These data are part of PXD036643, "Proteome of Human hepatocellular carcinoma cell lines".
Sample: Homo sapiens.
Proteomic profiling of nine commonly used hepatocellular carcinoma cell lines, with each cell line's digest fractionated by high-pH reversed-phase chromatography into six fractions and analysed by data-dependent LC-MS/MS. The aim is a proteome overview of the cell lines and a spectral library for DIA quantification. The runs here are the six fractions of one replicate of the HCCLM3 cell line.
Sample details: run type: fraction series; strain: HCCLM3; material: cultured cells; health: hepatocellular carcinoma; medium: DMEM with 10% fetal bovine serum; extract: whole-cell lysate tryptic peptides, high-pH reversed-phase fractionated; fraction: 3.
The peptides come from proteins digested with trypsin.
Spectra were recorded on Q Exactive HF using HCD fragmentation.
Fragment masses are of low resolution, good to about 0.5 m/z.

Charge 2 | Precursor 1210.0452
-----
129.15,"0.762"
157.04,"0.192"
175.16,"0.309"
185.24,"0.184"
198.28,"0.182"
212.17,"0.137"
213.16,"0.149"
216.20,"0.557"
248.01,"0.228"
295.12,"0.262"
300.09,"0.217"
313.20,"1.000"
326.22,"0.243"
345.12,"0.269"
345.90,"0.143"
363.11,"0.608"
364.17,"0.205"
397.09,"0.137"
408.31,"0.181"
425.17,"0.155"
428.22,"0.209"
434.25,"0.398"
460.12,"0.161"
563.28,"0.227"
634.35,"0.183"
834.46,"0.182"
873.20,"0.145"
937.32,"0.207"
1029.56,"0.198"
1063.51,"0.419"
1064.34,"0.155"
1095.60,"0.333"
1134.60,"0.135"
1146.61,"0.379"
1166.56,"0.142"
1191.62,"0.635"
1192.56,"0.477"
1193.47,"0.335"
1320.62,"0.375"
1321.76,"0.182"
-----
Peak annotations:
175.16 y1
434.25 y3
563.28 y4
634.35 y5
834.46 y7
1063.51 y9
1134.60 y10
1191.62 y11
1320.62 y12
873.20 y17^2+
937.32 y18^2+
248.01 b2
363.11 b3
460.12 b4
157.04 y1-18
345.12 b3-18
364.17 b3 iso1
1064.34 y9 iso1
1192.56 y11 iso1
1321.76 y12 iso1
First choice: C[+57.0215]SDPSKPGGNVEGATQSLAEQMR
Est. probability: 99%
Elemental formula: C96H159N31O38S2
Theoretical neutral mass: 2418.0904 Da
Backbone bonds with an ion: 14 of 22
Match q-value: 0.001
From protein: Sequestosome-1 (SQSTM1, Q13501)
Position in protein: 290-312
Specificity: one end was not made by the enzyme
Residues whose order the peaks leave open: C1-S2, P7-V11, T15-Q16, S17-L18, Q21-M22